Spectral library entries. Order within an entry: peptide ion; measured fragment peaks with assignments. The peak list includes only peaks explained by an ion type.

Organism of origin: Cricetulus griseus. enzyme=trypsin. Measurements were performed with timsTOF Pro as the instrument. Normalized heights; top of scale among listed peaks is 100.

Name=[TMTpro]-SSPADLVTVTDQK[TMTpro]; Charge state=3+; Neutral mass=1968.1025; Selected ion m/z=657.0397
m/z (Th)   int        annotation
================================
300.153    2          int. ADL
305.214    3          intact tag
451.318    9          y1
479.279    20         b2
562.359    3          y2-NH3
579.376    5          y2
647.369    6          b4
676.404    4          y3-H2O
694.404    11         y3
762.393    100        b5
777.441    4          y4-H2O
795.452    14         y4
847.489    2          a6
875.479    29         b6
894.523    4          y5
995.572    3          y6
Confidence: 0.99

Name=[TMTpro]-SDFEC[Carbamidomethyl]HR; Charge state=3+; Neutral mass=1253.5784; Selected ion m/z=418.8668
m/z (Th)   int        annotation
================================
110.073    71         imm. H
120.082    100        imm. F
175.118    11         y1
295.149    2          y2-NH3
312.181    1          y2
364.248    2          a1
392.244    3          b1
455.184    2          y3-NH3
472.212    3          y3
507.272    6          b2
584.229    3          y4-NH3
601.252    4          y4
Confidence: 0.99